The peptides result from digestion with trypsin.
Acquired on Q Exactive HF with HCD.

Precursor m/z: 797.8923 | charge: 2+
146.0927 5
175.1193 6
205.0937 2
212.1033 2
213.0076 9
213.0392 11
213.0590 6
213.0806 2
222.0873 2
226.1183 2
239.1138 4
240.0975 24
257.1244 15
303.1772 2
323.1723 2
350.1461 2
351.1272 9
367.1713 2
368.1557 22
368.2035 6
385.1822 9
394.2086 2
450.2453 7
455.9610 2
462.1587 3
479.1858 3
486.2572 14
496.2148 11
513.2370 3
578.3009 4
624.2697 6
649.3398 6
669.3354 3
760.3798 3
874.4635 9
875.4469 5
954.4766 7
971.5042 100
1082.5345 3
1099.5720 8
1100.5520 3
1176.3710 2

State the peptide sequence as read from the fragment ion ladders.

At charge 2+, a precursor m/z of 797.8923 gives a neutral mass of 1593.770 Da.

y series (read from the C-terminus; start 19.018, water plus a proton):
y1 175.1193: +156.1015 = R
y2 303.1772: +128.0579 = Q
y3 450.2453: +147.0681 = F
y4 578.3009: +128.0556 = Q
y5 649.3398: +71.0389 = A
y 971.5042: +322.1644 = residues not identified by this step
y 1099.5720: +128.0678 = Q
Beyond the last y ion, up to the whole peptide (MH+): 495.21 = residues not identified by this step

The b series goes from the N-terminus, and its starting value is a proton (1.007):
b 240.0975: +239.0902 = residues not identified by this step
b 368.1557: +128.0582 = Q
b 496.2148: +128.0591 = Q
b 624.2697: +128.0549 = Q

Partial sequence: [239.0902 Da]QQQ[322.1644 Da]AQFQR.

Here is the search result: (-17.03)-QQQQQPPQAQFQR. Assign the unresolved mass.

- (-17.03)-QQ: calculated 239.091, observed 239.0902
- PPQ: calculated 322.164, observed 322.1644
Peptide mass: 1593.765 Da (calculated).

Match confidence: near certain, 99%
Peak labels: 175.12 [y1] | 303.18 [y2] | 450.25 [y3] | 578.30 [y4] | 649.34 [y5] | 971.50 [y8] | 486.26 [y8++] | 1099.57 [y9] | 240.10 [b2] | 368.16 [b3] | 496.21 [b4] | 624.27 [b5] | 760.38 [y6-NH3] | 954.48 [y8-NH3] | 1082.53 [y9-NH3] | 222.09 [b2-H2O] | 350.15 [b3-H2O] | 351.13 [b3-NH3] | 479.19 [b4-NH3] | 212.10 [a2] | 226.12 [internal QP] | 257.12 [internal QQ] | 323.17 [internal QPP] | 385.18 [internal QQQ] | 394.21 [internal PPQA] | 513.24 [internal QQQQ] | 669.34 [internal PPQAQF]